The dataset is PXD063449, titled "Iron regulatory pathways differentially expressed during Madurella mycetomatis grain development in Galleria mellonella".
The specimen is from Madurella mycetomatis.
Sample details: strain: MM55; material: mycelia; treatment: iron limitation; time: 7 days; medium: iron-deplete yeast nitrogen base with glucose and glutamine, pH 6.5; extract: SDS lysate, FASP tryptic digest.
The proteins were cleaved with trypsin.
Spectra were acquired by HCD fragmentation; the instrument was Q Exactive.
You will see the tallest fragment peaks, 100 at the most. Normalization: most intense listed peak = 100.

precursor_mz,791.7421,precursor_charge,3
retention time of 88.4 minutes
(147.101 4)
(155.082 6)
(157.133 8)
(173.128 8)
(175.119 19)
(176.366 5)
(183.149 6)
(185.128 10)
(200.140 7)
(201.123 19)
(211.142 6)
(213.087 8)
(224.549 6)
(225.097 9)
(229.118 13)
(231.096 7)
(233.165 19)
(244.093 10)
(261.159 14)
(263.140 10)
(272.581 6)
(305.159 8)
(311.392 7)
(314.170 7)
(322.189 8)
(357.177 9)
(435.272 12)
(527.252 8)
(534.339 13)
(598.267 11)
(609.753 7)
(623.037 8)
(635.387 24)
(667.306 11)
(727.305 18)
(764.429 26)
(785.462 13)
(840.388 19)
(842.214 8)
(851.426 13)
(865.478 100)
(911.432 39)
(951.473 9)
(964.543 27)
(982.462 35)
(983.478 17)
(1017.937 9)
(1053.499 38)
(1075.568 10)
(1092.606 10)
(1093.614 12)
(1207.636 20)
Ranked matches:
1. MISHEELAAALDQVTETVIFR [almost certain]
Modifications: none; Molecular formula: C104H169N27O34S; Monoisotopic mass: 2372.2046 Da; Error: -0.1 ppm; Intensity explained: 79%; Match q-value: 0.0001
Annotated peaks:
ion	m/z
y7	865.48
b8	911.43
b10	1053.50
b9	982.46
y8	964.54
y6	764.43
y5	635.39
y10	1207.64
y1	175.12
b7	840.39
internal IF-CO	233.17
internal IS	201.12
b6	727.31
internal IF	261.16
y4	534.34
internal LD	229.12
y9 13C	1093.61
y3	435.27
b5	598.27
internal LA	185.13
y9-NH3	1075.57
y9	1092.61
internal DQ	244.09
internal LDQ	357.18
internal SH	225.10
y2	322.19
b10++	527.25
internal TE-H2O	213.09
internal LA-CO	157.13
y2-NH3	305.16
internal IS-CO	173.13
internal ELA	314.17
internal TE	231.10